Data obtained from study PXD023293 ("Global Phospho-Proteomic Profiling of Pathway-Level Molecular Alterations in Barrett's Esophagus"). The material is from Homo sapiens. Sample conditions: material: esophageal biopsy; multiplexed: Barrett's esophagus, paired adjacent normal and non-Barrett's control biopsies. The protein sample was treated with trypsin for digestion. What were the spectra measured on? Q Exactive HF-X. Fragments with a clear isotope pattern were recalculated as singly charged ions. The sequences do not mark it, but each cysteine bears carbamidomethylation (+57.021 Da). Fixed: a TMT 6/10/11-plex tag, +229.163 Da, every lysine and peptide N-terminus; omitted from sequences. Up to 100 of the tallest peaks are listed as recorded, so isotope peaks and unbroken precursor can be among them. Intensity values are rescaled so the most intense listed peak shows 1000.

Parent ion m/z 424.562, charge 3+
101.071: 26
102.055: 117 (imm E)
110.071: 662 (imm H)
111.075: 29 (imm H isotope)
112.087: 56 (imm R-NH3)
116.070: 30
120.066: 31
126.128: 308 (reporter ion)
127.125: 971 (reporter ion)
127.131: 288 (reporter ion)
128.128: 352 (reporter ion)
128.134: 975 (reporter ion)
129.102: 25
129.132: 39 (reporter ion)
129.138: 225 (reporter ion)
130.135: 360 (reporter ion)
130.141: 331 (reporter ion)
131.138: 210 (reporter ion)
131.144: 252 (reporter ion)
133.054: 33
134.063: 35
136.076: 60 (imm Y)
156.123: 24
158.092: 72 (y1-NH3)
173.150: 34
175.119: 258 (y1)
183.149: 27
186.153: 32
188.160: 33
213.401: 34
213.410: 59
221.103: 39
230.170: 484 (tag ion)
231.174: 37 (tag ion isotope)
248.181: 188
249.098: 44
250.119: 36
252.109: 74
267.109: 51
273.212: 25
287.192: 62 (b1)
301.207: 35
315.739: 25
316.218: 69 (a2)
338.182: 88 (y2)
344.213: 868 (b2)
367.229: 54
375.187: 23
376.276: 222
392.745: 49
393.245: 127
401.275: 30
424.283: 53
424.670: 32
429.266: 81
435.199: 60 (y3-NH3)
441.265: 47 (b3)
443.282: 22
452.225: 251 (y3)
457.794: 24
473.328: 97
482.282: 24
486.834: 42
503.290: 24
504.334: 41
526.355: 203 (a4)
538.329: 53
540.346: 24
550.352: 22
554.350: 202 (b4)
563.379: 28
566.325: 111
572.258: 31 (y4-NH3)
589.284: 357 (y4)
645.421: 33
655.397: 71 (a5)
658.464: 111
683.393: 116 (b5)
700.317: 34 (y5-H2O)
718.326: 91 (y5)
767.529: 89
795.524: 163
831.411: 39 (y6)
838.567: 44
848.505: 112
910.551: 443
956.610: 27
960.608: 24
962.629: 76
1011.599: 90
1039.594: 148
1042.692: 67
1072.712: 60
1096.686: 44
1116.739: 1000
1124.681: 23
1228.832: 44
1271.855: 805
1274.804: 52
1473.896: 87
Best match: GGPLEHNYR (prob. 0.99)
Molecular formula: C53[13C]4H87N16[15N]O16
Calculated monoisotopic mass: 1270.6621 Da
Bonds covered: 8 of 8
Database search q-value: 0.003
Protein: Carbonic anhydrase 5B, mitochondrial (CA5B, Q9Y2D0)
Position in protein: 117-125
Organism: Homo sapiens